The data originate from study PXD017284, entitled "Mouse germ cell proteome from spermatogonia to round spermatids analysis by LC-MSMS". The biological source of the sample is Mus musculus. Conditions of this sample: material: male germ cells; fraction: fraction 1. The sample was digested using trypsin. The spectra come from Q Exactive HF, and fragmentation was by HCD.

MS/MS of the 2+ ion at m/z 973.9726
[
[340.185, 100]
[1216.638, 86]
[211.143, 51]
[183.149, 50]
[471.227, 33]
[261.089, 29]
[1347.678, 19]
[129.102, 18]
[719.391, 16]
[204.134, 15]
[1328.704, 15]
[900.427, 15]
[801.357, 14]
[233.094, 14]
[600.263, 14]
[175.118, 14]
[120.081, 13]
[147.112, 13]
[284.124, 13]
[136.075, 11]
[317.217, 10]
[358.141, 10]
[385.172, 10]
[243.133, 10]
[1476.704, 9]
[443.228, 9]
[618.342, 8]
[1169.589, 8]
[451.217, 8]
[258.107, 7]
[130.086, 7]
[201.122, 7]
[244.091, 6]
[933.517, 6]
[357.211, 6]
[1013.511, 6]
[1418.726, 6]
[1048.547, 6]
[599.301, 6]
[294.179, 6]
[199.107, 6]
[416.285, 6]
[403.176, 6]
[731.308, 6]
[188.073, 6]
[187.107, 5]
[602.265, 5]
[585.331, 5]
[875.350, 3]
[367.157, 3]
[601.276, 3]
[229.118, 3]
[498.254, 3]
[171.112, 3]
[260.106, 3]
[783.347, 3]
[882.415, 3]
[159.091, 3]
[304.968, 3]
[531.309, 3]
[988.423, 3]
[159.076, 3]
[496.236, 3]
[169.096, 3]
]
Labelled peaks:
| m/z | ion |
|---|---|
| 147.112 | y1 |
| 204.134 | y2 |
| 317.217 | y3 |
| 416.285 | y4 |
| 531.309 | y5 |
| 618.342 | y6 |
| 719.391 | y7 |
| 933.517 | y9 |
| 1048.547 | y10 |
| 1216.638 | y12 |
| 1347.678 | y13 |
| 261.089 | b2 |
| 358.141 | b3 |
| 471.227 | b4 |
| 600.263 | b5 |
| 731.308 | b6 |
| 129.102 | y1-H2O |
| 130.086 | y1-NH3 |
| 187.107 | y2-NH3 |
| 233.094 | a2 |
| 443.228 | a4 |
| 284.124 | int PAD |
| 340.185 | int EPL |
| 385.172 | int PADT |
| 498.254 | int PADTI |
| 599.301 | int PADTIT |
Suggested sequence: MEPLEMPADTITSDVIGK
Estimated probability: 99%
Runners-up: none
Chemical formula: C83H139N19O30S2; Monoisotopic mass: 1945.9377 Da; Error: -3.6 ppm; Share of listed intensity explained: 58%; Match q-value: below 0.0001; Measured neutral mass: 1945.931 Da